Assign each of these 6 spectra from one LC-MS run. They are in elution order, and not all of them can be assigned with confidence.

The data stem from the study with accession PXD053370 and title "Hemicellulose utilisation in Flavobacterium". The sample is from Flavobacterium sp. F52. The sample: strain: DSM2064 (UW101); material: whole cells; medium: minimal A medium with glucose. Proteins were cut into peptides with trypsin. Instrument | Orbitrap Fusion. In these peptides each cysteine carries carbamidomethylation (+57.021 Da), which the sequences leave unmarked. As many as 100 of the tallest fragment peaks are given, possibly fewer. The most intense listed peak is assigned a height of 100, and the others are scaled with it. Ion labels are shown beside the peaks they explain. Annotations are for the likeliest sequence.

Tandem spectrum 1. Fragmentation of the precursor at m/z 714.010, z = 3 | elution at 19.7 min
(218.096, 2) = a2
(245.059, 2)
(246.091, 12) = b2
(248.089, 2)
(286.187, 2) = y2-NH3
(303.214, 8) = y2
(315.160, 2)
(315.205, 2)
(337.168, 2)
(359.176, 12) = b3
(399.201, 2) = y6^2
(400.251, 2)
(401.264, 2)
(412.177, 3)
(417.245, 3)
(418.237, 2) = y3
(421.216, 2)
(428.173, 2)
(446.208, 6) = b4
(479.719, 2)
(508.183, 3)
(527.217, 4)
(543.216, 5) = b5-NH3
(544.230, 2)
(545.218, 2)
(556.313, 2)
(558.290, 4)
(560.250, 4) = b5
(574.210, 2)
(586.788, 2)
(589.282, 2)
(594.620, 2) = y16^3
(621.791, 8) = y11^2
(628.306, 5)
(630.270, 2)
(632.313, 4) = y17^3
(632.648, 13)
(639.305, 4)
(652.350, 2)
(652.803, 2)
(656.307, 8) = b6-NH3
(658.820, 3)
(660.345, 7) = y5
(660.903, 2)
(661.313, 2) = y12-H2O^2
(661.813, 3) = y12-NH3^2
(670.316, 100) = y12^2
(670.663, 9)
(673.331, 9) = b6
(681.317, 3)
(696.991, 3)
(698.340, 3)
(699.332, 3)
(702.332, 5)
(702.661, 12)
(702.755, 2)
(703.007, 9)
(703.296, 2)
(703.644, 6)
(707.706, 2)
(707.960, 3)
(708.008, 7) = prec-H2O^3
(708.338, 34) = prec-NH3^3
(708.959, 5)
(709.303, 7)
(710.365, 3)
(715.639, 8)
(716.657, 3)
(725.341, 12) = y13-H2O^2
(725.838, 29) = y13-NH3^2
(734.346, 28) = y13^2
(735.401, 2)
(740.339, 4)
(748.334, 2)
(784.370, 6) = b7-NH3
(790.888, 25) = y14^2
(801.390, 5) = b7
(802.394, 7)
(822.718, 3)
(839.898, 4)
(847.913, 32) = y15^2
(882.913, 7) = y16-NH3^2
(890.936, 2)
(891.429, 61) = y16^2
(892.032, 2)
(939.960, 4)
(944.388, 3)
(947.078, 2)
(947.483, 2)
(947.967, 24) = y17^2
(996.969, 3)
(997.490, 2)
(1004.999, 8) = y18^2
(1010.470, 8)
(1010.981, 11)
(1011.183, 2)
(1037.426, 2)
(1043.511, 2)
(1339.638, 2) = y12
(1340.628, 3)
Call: MNLSNLQPAEGSTHNQN(deam)KR
Assignment confidence: 95%
Other candidates: nothing close
Theoretical neutral mass: 2139.0127 Da | Share of listed intensity explained: 66% | Bond coverage: 12 of 18 | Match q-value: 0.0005

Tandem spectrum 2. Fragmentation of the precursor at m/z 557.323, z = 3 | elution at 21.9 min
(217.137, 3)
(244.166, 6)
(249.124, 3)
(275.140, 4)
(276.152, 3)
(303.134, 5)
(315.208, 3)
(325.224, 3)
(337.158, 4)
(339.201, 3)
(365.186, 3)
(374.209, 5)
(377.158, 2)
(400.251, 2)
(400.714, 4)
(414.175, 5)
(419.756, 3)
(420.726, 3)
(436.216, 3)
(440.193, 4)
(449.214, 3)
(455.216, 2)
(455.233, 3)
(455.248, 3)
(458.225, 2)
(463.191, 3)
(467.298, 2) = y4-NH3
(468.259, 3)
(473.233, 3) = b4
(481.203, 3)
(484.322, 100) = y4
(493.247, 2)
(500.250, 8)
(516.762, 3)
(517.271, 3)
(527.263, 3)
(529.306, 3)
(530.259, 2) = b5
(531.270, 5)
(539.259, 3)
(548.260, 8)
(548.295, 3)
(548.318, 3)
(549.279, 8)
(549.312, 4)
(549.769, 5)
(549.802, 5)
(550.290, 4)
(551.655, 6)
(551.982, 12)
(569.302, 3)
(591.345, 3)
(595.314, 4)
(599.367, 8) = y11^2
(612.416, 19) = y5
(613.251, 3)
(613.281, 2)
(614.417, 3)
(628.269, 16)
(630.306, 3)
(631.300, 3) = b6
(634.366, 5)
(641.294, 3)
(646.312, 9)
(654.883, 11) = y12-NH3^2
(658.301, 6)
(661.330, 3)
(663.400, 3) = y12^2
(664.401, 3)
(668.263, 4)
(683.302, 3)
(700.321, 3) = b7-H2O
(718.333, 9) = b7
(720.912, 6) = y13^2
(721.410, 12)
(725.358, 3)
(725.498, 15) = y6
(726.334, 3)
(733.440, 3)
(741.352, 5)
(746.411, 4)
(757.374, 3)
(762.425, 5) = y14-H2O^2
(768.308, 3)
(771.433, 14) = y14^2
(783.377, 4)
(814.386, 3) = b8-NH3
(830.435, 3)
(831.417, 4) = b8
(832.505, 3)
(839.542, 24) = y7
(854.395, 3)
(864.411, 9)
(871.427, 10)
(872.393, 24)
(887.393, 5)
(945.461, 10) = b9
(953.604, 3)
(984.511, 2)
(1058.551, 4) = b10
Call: KTN(deam)QGTSINLKPIVR
Assignment confidence: 95%
Other candidates: nothing close
Theoretical neutral mass: 1668.9523 Da | Share of listed intensity explained: 41% | Bond coverage: 11 of 14 | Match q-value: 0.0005

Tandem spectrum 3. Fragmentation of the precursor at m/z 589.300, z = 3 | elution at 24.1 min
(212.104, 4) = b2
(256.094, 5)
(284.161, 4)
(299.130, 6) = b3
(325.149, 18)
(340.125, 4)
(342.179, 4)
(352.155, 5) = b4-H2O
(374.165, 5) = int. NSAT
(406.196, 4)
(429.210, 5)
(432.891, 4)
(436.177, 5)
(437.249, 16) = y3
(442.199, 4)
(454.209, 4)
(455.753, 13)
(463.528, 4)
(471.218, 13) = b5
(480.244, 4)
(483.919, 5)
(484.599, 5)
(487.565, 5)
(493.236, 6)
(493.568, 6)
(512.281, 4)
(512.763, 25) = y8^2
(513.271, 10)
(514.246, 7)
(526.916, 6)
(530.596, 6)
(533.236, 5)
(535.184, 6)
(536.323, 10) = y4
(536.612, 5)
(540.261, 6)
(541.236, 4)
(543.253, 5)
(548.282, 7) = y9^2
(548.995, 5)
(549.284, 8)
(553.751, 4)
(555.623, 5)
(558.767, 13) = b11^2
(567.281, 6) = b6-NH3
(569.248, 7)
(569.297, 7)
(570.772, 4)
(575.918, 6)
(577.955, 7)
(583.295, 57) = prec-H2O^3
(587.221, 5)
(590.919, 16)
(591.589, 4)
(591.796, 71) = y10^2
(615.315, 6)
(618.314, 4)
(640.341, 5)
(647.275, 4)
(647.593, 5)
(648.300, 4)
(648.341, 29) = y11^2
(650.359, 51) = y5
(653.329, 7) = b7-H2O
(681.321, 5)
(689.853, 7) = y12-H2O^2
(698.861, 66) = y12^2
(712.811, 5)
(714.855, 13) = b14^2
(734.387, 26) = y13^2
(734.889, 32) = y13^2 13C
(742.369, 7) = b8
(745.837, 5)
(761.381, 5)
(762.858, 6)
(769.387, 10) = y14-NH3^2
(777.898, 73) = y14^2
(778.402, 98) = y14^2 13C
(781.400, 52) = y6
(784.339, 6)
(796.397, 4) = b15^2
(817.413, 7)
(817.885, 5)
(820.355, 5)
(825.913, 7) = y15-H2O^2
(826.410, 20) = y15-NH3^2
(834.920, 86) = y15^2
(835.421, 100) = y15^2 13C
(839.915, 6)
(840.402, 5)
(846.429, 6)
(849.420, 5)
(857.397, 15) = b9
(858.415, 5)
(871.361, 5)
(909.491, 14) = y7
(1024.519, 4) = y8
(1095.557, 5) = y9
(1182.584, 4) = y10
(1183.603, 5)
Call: PNSATISADKMNVVYR
Assignment confidence: 99%
Other candidates: nothing close
Theoretical neutral mass: 1764.8829 Da | Share of listed intensity explained: 73% | Bond coverage: 15 of 15 | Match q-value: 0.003

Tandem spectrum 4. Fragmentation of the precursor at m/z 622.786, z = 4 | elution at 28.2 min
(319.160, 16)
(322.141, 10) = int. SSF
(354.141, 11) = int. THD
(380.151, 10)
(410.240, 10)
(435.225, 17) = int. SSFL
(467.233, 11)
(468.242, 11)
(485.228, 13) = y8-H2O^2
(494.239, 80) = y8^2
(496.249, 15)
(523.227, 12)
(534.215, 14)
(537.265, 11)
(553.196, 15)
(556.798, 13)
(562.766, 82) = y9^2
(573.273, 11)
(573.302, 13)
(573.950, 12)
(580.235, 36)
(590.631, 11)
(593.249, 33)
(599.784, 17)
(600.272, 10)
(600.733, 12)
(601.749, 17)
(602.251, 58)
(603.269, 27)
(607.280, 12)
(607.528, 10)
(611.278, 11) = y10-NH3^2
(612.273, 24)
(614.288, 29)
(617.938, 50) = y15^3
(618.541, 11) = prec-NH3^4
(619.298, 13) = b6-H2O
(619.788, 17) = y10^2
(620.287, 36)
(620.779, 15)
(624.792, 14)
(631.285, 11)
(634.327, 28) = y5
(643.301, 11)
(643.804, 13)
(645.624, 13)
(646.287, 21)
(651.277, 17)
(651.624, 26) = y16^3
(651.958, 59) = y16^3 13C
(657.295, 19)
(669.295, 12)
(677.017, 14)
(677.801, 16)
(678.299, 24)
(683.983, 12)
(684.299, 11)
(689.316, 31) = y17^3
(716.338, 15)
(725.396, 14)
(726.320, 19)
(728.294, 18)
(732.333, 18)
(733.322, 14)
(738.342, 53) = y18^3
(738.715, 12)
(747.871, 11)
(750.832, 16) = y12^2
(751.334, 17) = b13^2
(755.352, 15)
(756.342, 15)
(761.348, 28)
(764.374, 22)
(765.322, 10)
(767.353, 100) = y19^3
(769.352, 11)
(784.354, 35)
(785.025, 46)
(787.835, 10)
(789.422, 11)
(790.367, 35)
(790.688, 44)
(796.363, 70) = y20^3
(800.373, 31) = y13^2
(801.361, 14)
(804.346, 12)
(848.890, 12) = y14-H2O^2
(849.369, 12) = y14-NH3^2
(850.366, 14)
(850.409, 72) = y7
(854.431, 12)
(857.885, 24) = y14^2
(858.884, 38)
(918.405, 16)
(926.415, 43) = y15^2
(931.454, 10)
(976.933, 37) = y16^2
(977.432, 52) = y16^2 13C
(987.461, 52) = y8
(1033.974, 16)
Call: TSSFLTHDVFN(deam)NHHSESQLMR
Assignment confidence: 80%
Other candidates: TSSFLTHDVFNN(deam)HHSESQLMR, probability 15%
The doubt is over which residue is modified.

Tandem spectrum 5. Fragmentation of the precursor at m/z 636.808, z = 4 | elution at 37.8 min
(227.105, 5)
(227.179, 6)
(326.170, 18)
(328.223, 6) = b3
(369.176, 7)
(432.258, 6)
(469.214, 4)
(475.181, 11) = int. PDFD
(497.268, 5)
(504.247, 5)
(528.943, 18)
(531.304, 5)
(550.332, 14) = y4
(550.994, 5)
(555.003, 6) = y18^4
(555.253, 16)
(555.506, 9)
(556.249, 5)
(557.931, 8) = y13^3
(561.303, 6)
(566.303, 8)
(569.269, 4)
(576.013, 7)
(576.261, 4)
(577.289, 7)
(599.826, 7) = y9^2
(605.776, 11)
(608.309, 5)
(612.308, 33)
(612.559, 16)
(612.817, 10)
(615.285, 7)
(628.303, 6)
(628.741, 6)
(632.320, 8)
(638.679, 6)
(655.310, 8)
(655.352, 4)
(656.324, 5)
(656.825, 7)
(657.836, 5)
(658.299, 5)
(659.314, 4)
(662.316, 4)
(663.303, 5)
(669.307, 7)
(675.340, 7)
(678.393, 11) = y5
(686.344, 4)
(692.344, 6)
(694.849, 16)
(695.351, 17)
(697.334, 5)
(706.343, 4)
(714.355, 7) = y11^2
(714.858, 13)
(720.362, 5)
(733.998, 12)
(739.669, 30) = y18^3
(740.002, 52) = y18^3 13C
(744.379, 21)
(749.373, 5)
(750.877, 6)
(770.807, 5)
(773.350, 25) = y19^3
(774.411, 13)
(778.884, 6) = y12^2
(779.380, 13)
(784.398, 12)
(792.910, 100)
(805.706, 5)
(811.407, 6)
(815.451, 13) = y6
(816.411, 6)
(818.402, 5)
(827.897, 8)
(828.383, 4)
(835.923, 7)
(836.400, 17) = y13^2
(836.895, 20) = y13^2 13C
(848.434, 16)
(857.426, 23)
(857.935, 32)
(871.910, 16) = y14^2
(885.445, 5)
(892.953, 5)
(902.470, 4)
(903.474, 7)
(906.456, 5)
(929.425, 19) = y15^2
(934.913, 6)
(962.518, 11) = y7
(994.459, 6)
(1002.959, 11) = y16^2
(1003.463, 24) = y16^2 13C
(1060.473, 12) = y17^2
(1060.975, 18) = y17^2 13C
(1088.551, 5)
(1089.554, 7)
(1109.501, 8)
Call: IITPDFDAN(deam)ENDHVFHQYVLR
Assignment confidence: 50%
Other candidates: IITPDFDANEN(deam)DHVFHQYVLR, probability 45%
The doubt is over which residue is modified.

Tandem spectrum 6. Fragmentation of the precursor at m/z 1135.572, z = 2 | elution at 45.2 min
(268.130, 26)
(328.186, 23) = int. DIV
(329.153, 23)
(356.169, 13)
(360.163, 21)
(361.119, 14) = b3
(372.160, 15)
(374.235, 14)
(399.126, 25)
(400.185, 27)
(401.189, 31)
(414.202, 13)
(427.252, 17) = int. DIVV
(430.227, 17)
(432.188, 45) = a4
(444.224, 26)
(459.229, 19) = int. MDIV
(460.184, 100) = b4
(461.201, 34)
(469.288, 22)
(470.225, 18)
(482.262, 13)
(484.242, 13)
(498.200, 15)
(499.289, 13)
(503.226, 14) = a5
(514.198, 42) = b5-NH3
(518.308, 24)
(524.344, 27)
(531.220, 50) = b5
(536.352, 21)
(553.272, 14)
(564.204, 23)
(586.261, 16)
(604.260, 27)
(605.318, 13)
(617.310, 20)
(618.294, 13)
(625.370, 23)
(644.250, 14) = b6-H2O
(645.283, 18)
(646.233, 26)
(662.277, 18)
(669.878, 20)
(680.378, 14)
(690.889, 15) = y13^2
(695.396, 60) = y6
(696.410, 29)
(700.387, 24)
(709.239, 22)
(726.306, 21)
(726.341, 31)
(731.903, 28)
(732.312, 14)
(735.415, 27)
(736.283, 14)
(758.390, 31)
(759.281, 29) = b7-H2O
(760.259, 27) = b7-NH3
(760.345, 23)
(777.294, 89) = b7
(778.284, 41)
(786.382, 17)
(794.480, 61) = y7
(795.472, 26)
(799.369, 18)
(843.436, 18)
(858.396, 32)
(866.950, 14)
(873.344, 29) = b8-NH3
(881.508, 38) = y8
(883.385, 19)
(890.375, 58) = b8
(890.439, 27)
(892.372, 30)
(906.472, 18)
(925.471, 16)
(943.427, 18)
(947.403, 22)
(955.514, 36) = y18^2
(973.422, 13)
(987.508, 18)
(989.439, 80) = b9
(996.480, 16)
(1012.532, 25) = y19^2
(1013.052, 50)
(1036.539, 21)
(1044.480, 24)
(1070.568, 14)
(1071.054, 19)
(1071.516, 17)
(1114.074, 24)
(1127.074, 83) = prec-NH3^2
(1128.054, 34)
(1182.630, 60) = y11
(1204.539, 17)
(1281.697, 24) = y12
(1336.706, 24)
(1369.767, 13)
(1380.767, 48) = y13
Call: MN(deam)NVAMDIVVDSVSVATTFKK
Assignment confidence: 75%
Other candidates: MNN(deam)VAMDIVVDSVSVATTFKK, probability 20%
The doubt is over which residue is modified.